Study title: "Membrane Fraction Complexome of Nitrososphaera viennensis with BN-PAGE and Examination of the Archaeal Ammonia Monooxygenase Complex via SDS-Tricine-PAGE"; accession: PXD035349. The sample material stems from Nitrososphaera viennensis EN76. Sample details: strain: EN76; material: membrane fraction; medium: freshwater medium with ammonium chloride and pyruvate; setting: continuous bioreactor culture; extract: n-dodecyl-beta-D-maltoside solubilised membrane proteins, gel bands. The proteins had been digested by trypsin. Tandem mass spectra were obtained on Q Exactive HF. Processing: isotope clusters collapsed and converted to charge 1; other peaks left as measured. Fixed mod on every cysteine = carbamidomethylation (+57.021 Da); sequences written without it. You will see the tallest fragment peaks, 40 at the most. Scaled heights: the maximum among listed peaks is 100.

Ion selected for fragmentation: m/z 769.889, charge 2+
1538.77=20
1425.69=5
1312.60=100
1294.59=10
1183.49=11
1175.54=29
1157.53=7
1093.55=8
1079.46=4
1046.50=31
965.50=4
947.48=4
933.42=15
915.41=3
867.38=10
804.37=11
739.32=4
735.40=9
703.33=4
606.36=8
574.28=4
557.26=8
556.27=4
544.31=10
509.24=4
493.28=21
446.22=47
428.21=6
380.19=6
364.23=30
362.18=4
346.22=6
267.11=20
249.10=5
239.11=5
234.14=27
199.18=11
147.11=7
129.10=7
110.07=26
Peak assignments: [(147.11, "y1+ +K"), (234.14, "y2+ +S"), (446.22, "y4+ +PD"), (574.28, "y5+ +Q"), (703.33, "y6+ +E"), (804.37, "y7+ +T"), (933.42, "y8+ +E"), (1046.50, "y9+ +L"), (1175.54, "y10+ +E"), (1312.60, "y11+ +H"), (1425.69, "y12+ +I"), (364.23, "b3+ +LIH"), (493.28, "b4+ +E"), (606.36, "b5+ +L"), (735.40, "b6+ +E"), (965.50, "b8+ +TE"), (1093.55, "b9+ +Q"), (129.10, "y1-H2O+"), (428.21, "y4-H2O+"), (556.27, "y5-H2O+"), (557.26, "y5-NH3+"), (915.41, "y8-H2O+"), (1157.53, "y10-H2O+"), (1294.59, "y11-H2O+"), (346.22, "b3-H2O+"), (947.48, "b8-H2O+"), (199.18, "a2+"), (1538.77, "parent+"), (239.11, "int HE-CO"), (249.10, "int HE-H2O"), (267.11, "int HE"), (362.18, "int IHE-H2O"), (380.19, "int IHE"), (509.24, "int HELE"), (110.07, "immonium H")]
First choice: LIHELETEQPDSK
Estimated confidence: 99%
Other contenders: nothing close
Modified residues: none
Monoisotopic mass: 1537.7624 Da
Explained intensity: 93%
Backbone bonds with an ion: 11 of 12
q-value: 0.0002
Organism: Nitrososphaera viennensis
Order not shown by the fragments: P10-D11